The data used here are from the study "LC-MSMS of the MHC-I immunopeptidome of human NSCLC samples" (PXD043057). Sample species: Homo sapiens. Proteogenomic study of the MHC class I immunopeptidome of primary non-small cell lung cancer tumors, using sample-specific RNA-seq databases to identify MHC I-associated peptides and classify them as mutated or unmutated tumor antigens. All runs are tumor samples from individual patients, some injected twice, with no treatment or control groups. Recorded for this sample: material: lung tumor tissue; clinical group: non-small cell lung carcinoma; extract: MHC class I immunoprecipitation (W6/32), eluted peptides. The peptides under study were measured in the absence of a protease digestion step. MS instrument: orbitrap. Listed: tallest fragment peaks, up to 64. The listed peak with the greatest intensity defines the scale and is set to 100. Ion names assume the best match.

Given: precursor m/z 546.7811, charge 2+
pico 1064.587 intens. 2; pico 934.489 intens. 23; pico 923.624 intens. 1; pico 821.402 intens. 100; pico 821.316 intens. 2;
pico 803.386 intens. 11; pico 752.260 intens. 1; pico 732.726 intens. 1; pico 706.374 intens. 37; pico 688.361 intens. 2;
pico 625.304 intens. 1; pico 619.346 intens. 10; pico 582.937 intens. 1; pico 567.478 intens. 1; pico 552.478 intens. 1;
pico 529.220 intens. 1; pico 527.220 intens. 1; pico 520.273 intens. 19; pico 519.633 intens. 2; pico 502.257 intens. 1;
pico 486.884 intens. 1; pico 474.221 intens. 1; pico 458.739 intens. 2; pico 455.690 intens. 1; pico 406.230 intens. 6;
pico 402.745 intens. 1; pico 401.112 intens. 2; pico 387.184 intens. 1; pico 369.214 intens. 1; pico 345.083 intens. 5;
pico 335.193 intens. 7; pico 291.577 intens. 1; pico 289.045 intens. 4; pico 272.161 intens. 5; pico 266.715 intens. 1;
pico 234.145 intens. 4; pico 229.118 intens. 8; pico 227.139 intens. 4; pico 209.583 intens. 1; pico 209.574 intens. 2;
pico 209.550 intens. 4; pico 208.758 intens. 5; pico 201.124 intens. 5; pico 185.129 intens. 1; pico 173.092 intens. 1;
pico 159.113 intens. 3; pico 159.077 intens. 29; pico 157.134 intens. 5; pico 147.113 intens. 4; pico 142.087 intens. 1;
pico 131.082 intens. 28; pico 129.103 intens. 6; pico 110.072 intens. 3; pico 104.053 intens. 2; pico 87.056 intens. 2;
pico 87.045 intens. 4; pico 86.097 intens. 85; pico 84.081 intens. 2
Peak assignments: 147.11 [y1 +K], 234.15 [y2 +S], 335.19 [y3 +T], 406.23 [y4 +A], 520.27 [y5 +N], 619.35 [y6 +V], 706.37 [y7 +S], 821.40 [y8 +D], 934.49 [y9 +I], 159.08 [b2 +SA], 272.16 [b3 +I], 387.18 [b4 +D], 474.22 [b5 +S], 129.10 [y1-H2O], 688.36 [y7-H2O], 803.39 [y8-H2O], 458.74 [y9-H2O^2], 131.08 [a2], 157.13 [int(AI-CO)], 173.09 [int(AT)], 185.13 [int(AI)], 201.12 [int(ID-CO)], 229.12 [int(ID)], 84.08 [immonium K-NH3], 86.10 [immonium L/I], 87.06 [immonium N]
Peptide: SAIDSVNATSK (99%)
Mods: none | Chemical formula: C44H77N13O19 | Theoretical neutral mass: 1091.5459 Da | Matched intensity: 86% | Cleavages seen: 9 of 10 | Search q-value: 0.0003 | Protein match: 28S rRNA (cytosine(4447)-C(5))-methyltransferase (NOP2, P46087) | Protein positions: 497-507 | Taxon: Homo sapiens | Order taken from the database: S1-A2